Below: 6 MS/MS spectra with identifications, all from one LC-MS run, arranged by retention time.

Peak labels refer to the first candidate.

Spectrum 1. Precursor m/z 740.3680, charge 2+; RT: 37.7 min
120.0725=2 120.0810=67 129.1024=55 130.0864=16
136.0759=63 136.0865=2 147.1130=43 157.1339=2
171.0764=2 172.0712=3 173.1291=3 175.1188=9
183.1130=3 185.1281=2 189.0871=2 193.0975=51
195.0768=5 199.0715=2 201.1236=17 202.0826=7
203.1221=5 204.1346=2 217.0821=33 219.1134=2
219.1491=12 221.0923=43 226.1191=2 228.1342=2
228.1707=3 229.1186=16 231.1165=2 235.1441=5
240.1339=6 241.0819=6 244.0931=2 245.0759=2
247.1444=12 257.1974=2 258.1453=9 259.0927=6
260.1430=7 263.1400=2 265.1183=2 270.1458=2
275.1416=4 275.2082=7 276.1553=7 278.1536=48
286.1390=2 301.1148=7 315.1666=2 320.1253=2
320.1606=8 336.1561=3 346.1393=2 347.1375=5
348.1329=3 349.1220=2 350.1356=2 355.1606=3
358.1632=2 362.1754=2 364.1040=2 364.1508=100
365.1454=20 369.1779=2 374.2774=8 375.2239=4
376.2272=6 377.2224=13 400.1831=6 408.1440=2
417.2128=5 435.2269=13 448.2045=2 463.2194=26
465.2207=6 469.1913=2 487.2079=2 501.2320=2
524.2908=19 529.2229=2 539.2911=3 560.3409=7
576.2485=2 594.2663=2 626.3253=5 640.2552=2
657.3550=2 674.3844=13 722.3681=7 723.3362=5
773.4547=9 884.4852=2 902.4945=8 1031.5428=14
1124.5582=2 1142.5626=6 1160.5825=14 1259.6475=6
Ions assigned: 136.0759 imm(Y); 129.1024 y1-H2O; 193.0975 a2; 147.1130 y1; 221.0923 b2; 130.0864 y1-NH3; 1160.5825 y10; 1031.5428 y9; 674.3844 y6; 773.4547 y7; 902.4945 y8; 320.1606 b3; 374.2774 y3; 301.1148 internal-NGE; 275.2082 y2; 560.3409 y5; 1259.6475 y11; 1142.5626 y10-H2O; 400.1831 internal-EVNG; 358.1632 internal-VEE; 884.4852 y8-H2O; 257.1974 y2-H2O; 487.2079 internal-VEEE; 657.3550 y6-NH3; 286.1390 internal-GEV
Shortlist:
1) GYVEEEVNGEVKK - 99%
Formula: C64H102N16O24
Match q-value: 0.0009
Protein match: Lipoprotein (TDE_0186, Q73RA5)

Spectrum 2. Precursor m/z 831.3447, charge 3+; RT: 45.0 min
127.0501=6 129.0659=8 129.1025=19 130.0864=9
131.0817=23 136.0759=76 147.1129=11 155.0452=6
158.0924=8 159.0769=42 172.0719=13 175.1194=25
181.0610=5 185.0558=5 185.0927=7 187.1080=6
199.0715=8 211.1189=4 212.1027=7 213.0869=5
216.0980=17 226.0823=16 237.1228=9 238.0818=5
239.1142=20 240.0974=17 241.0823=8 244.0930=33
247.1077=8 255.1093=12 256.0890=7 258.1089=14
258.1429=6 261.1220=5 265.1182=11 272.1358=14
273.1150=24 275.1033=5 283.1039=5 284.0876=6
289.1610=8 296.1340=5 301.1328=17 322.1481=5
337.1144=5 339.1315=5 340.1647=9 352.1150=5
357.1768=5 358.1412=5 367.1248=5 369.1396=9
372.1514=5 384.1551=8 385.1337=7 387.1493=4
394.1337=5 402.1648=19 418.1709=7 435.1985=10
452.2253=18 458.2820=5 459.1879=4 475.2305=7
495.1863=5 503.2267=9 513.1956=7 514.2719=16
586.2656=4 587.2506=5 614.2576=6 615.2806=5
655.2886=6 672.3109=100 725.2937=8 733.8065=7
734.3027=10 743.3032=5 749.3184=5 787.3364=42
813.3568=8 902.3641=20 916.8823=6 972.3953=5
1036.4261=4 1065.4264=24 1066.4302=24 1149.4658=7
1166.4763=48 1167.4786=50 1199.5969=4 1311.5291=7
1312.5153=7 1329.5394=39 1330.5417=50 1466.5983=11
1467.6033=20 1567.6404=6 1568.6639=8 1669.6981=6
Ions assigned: 672.3109 y5; 136.0759 imm(Y); 1167.4786 y9 13C; 1330.5417 y10 13C; 1166.4763 y9; 787.3364 y6; 159.0769 b2; 1329.5394 y10; 244.0930 internal-NE; 175.1194 y1; 1066.4302 y8 13C; 1065.4264 y8; 131.0817 a2; 239.1142 internal-TH; 1467.6033 y11 13C; 902.3641 y7; 402.1648 b4; 452.2253 y3; 240.0974 internal-EQ-H2O; 216.0980 internal-NE-CO; 226.0823 internal-NE-H2O; 272.1358 y2-NH3; 258.1089 internal-EQ; 172.0719 internal-GN; 255.1093 b3-H2O; 1466.5983 y11; 265.1182 internal-YT; 734.3027 y11++ 13C; 435.1985 y3-NH3; 237.1228 internal-YT-CO; 340.1647 internal-TTH; 369.1396 internal-EQE-H2O; 503.2267 internal-YTTH; 384.1551 b4-H2O; 289.1610 y2; 725.2937 y11-NH3++; 158.0924 y1-NH3; 247.1077 internal-YT-H2O; 733.8065 y11++; 385.1337 b4-NH3; 256.0890 b3-NH3; 1312.5153 y10-NH3; 513.1956 b5-NH3; 1311.5291 y10-H2O; 1567.6404 y12; 655.2886 y5-NH3; 372.1514 internal-NEQ; 972.3953 y15-NH3++; 211.1189 internal-TH-CO; 1036.4261 y16-NH3++; 387.1493 internal-EQE
Shortlist:
1) TGNEQEYTTHYTYDDGYYNR with an M+2 precursor - 99%
Formula: C108H144N28O41
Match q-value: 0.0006
Protein match: YD repeat protein (TDE_1558, Q73MF0)

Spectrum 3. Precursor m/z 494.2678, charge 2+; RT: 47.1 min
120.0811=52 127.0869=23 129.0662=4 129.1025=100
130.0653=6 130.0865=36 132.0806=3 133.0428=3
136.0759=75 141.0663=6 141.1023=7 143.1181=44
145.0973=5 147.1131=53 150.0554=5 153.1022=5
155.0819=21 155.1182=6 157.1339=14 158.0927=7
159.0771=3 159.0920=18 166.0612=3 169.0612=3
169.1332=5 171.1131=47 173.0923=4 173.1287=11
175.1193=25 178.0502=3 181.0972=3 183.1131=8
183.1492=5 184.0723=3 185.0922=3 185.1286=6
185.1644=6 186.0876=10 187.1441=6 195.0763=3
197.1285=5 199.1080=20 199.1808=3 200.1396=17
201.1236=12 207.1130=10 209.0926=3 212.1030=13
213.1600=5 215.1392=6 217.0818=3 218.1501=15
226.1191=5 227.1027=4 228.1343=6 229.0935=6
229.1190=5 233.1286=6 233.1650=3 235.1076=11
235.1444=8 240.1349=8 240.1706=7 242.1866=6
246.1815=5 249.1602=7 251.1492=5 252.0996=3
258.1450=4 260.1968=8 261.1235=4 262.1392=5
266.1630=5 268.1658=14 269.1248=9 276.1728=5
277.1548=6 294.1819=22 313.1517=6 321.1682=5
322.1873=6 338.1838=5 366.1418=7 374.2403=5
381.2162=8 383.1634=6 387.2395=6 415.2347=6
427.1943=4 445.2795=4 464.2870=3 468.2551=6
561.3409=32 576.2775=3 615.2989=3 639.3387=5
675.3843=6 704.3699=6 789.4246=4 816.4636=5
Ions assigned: 129.1025 y1-H2O; 147.1131 y1; 120.0811 imm(F); 171.1131 a2; 130.0865 y1-NH3; 561.3409 y5; 294.1819 y2; 199.1080 b2; 268.1658 internal-PGI; 269.1248 internal-NPG; 675.3843 y6; 313.1517 b3; 415.2347 internal-PGIF; 277.1548 y2-NH3; 276.1728 y2-H2O; 789.4246 y7; 427.1943 b4; 464.2870 y4; 181.0972 b2-H2O
Shortlist:
1) (+26)-TANNPGIFK - 90%
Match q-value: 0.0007
Protein match: Lipoprotein, putative (TDE_1356, Q73N00)

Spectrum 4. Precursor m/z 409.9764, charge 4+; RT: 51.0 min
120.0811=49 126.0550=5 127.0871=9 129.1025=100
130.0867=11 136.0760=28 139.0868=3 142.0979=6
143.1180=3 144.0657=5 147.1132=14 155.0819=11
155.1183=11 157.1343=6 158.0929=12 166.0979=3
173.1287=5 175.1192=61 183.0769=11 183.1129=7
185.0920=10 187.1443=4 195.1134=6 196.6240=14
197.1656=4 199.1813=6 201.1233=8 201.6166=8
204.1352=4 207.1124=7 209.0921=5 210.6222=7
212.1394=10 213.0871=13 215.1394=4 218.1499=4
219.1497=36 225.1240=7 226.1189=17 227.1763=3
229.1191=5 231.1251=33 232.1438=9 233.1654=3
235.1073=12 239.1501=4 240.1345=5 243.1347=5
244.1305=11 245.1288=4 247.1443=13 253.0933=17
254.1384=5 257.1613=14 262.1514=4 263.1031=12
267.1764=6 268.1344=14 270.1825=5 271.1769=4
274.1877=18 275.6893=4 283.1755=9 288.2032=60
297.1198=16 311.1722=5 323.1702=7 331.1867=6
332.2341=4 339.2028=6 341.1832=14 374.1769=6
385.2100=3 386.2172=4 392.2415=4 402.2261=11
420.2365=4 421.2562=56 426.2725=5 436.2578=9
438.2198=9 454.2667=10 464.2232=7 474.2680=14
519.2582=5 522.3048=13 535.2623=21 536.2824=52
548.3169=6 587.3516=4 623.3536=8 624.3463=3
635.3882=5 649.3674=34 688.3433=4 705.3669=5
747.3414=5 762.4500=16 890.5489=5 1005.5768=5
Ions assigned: 175.1192 y1; 421.2562 y3; 536.2824 y4; 120.0811 imm(F); 649.3674 y5; 535.2623 b5; 274.1877 y2; 762.4500 y6; 268.1344 b5++; 257.1613 y2-NH3; 341.1832 internal-PDK; 158.0929 y1-NH3; 402.2261 b4-H2O; 155.0819 b2; 454.2667 internal-PDKI; 283.1755 b3; 438.2198 b8++; 127.0871 a2; 201.6166 b4-H2O++; 210.6222 b4++; 374.1769 b7++; 1005.5768 y8; 890.5489 y7; 519.2582 y4-NH3; 747.3414 b7; 392.2415 a4; 420.2365 b4
Shortlist:
1) (+26)-AGKHDPDKIIDFVR - 85%
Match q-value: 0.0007
Protein match: Malate dehydrogenase (TDE_2446, Q73JN6)

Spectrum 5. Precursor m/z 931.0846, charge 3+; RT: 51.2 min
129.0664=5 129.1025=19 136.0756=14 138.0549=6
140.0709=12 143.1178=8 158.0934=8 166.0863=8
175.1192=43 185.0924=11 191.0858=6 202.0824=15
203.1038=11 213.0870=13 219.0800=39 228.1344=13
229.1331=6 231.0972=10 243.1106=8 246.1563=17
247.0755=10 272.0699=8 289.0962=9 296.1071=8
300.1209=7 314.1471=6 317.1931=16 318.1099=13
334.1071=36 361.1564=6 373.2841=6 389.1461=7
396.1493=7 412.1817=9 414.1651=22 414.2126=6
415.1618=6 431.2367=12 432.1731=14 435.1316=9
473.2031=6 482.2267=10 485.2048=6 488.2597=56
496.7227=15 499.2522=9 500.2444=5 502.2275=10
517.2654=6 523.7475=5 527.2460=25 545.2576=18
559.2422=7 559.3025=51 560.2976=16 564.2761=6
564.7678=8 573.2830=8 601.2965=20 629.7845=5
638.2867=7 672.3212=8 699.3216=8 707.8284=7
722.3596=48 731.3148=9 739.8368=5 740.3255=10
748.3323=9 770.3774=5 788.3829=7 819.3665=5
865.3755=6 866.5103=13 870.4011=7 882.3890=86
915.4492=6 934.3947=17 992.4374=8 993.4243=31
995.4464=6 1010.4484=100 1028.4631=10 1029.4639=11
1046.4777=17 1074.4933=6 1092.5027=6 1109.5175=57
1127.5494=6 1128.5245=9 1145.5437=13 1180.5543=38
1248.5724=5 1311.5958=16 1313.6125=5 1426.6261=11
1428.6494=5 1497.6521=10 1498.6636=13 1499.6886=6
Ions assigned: 1010.4484 y9; 882.3890 y8; 1109.5175 y10; 488.2597 y5; 722.3596 y7; 175.1192 y1; 219.0800 internal-M(ox)A; 1180.5543 y11; 334.1071 internal-M(ox)AD; 993.4243 y9-NH3; 527.2460 b5-H2O; 414.1651 b4-H2O; 545.2576 b5; 1046.4777 b10; 246.1563 y2; 317.1931 y3; 1311.5958 y12; 202.0824 internal-SN; 432.1731 b4; 136.0756 imm(Y); 213.0870 b2-H2O; 228.1344 internal-NI; 318.1099 internal-ADM; 1145.5437 b11; 1498.6636 y14 13C; 431.2367 y4; 1029.4639 b10-H2O 13C; 203.1038 a2; 1426.6261 y13; 740.3255 y14-H2O++; 1497.6521 y14; 231.0972 b2; 1028.4631 b10-H2O; 247.0755 internal-DM; 731.3148 b14-NH3++; 289.0962 internal-QC(cam); 1128.5245 b11-NH3; 243.1106 internal-AGN; 992.4374 y19-H2O++; 158.0934 y1-NH3; 564.7678 b11-NH3++; 300.1209 b3-H2O; 788.3829 b7; 638.2867 b12-NH3++; 229.1331 y2-NH3; 414.2126 y4-NH3; 564.2761 b11-H2O++; 314.1471 internal-AGNA; 191.0858 internal-M(ox)A-CO; 517.2654 a5; 361.1564 internal-NVM(ox); 523.7475 b10++; 129.0664 internal-AG
Shortlist:
1) ETSNIKDGSNVM(ox)ADMAVQC(cam)YAGNAAR with an M+2 precursor - 99%
Formula: C111H181N35O43S3
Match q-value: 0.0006
Protein match: Urocanate hydratase (hutU, Q73JG9)

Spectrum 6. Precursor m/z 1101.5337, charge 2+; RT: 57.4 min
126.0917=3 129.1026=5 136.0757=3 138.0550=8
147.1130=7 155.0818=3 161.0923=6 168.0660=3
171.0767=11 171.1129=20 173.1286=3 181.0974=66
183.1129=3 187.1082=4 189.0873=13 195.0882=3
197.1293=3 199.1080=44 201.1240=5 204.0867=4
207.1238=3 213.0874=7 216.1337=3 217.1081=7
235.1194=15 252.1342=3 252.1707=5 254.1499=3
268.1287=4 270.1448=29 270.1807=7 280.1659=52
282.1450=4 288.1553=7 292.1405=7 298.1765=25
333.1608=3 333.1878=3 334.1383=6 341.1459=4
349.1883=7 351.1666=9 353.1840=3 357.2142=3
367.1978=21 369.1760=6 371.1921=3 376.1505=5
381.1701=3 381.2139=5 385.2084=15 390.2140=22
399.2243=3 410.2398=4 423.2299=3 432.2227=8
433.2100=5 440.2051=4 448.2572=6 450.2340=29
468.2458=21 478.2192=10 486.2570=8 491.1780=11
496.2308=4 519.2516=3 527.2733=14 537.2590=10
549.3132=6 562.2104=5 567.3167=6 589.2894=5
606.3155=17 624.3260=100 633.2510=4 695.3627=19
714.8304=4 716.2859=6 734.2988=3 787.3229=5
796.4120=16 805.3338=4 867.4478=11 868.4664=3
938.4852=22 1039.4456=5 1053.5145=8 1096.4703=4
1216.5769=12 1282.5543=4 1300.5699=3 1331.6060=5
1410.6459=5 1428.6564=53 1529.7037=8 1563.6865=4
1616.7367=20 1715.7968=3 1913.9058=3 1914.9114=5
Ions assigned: 624.3260 y5; 181.0974 internal-PT-H2O; 1428.6564 y13; 280.1659 internal-VPT-H2O; 199.1080 internal-PT; 270.1448 b3-H2O; 298.1765 internal-VPT; 938.4852 y9; 390.2140 y3; 367.1978 b4-H2O; 468.2458 b5-H2O; 171.1129 internal-PT-CO; 1616.7367 y15; 695.3627 y6; 796.4120 y7; 385.2084 b4; 235.1194 internal-PH; 527.2733 y4; 189.0873 b2; 1216.5769 y11; 867.4478 y8; 171.0767 b2-H2O; 491.1780 internal-PDYD; 478.2192 internal-PHGW; 486.2570 b5; 1053.5145 y10; 1529.7037 y14; 292.1405 internal-PHG; 288.1553 b3; 147.1130 y1; 213.0874 internal-PD; 161.0923 a2; 567.3167 b6-H2O; 1410.6459 y13-H2O; 129.1026 y1-H2O; 201.1240 internal-TV; 1331.6060 y12; 376.1505 internal-PDY; 1914.9114 y18 13C; 714.8304 y13++; 633.2510 internal-PDYDAA; 187.1082 internal-SV; 173.1286 internal-TV-CO; 197.1293 internal-VP; 1715.7968 y16; 136.0757 imm(Y); 1913.9058 y18; 195.0882 internal-HG; 183.1129 internal-TV-H2O; 207.1238 internal-PH-CO; 381.1701 internal-HGW; 357.2142 a4
Shortlist:
1) TSVPTVSTPDYDAATAPHGWK with an M+1 precursor - 99%
Formula: C98H145N25O33
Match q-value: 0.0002
Protein match: Uncharacterized protein (TDE_2708, Q73J68)

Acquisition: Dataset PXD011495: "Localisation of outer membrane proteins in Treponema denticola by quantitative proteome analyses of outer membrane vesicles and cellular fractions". The sample analysed here came from Treponema denticola ATCC 35405. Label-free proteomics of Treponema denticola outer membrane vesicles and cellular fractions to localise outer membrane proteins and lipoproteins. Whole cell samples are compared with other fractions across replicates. Recorded for this sample: strain: ATCC 35405. Peptides were generated by digestion with trypsin. The instrument was Q Exactive, and the fragmentation method was HCD.